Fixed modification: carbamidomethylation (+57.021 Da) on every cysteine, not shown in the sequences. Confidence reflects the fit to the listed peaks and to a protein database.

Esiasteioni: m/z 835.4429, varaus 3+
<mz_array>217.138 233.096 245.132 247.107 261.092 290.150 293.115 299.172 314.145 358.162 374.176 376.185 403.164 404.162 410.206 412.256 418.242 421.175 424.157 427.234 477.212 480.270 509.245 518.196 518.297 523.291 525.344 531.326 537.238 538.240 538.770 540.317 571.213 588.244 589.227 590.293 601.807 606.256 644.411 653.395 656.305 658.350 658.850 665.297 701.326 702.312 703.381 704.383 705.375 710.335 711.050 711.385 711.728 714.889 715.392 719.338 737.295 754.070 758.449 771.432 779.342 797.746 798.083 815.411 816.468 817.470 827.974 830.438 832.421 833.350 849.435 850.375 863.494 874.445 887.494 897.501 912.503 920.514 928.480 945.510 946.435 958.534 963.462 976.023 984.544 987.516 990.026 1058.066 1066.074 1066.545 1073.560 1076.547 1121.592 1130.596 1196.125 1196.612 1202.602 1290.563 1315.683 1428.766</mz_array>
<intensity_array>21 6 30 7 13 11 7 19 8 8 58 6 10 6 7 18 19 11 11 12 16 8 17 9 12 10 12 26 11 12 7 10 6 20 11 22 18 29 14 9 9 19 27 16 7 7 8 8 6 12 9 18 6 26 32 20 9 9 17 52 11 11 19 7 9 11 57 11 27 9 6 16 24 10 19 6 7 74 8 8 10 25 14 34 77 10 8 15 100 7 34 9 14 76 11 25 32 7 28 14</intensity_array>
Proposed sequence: LMEYQNAILIIEDAENIIKDR (prob. 0.99)
Modified residues: none; Formula: C110H182N28O36S; Monoisotopic mass: 2503.2992 Da; Share of listed intensity explained: 73%; Specificity: one end was not made by the enzyme; Order not shown by the fragments: D20-R21
Fragment assignments: {"a2": 217.138, "internal ME-CO": 233.096, "b2": 245.132, "internal ME": 261.092, "y2": 290.150, "internal EY": 293.115, "internal NAI": 299.172, "internal QNA": 314.145, "internal IED": 358.162, "b3": 374.176, "internal EYQ-H2O": 403.164, "internal NAIL": 412.256, "y3": 418.242, "internal EYQ": 421.175, "internal MEY": 424.157, "internal YQNA": 477.212, "a4": 509.245, "y4": 531.326, "b4": 537.238, "y10^2": 601.807, "y5": 644.411, "y11^2": 658.350, "y11^2 M+1": 658.850, "b5": 665.297, "y18^3": 711.050, "y18^3 M+1": 711.385, "y12^2": 714.889, "y12^2 M+1": 715.392, "y19^3": 754.070, "y6": 758.449, "y13^2": 771.432, "b6": 779.342, "y20^3": 797.746, "y20^3 M+1": 798.083, "y14^2": 827.974, "b7-NH3": 833.350, "b7": 850.375, "y15^2": 863.494, "y7": 887.494, "y16^2": 920.514, "b8-NH3": 946.435, "y8": 958.534, "b8": 963.462, "y17-NH3^2": 976.023, "y17^2": 984.544, "y18^2": 1066.074, "y9": 1073.560, "b9": 1076.547, "y19-H2O^2": 1121.592, "y19^2": 1130.596, "y20^2": 1196.125, "y10": 1202.602, "y11": 1315.683, "y12": 1428.766}

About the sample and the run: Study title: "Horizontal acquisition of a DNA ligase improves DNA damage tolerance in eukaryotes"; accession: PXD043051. Sampled organism(s): Adineta vaga. Sample details: material: whole animal soluble protein extract. The digesting enzyme was trypsin. The instrument in this experiment was timsTOF Pro.